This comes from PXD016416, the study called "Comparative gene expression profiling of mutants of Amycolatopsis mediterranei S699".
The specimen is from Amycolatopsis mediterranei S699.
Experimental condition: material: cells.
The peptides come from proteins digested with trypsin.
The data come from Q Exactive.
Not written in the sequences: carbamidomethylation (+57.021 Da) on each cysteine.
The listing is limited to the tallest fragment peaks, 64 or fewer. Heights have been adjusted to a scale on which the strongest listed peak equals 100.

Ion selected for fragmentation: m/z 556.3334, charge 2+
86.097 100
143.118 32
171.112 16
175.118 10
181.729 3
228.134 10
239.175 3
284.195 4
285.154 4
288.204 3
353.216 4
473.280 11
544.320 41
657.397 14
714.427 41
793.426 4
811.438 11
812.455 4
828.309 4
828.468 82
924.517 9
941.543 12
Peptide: GLINGLANALR (prob. 0.99)
Molecular formula: C48H86N16O14 | Calculated mass: 1110.6509 Da | Mass error: +1.2 ppm | Species: Amycolatopsis mediterranei | Residues the ladder does not order: G1-L2, N8-A9
Fragment ions:
86.097 100 imm(L/I)
143.118 32 a2
171.112 16 b2
175.118 10 y1
181.729 3 ?
228.134 10 internal IN
239.175 3 ?
284.195 4 b3
285.154 4 internal ING
288.204 3 y2
353.216 4 ?
473.280 11 y4
544.320 41 y5
657.397 14 y6
714.427 41 y7
793.426 4 ?
811.438 11 y8-NH3
812.455 4 ?
828.309 4 ?
828.468 82 y8
924.517 9 y9-NH3
941.543 12 y9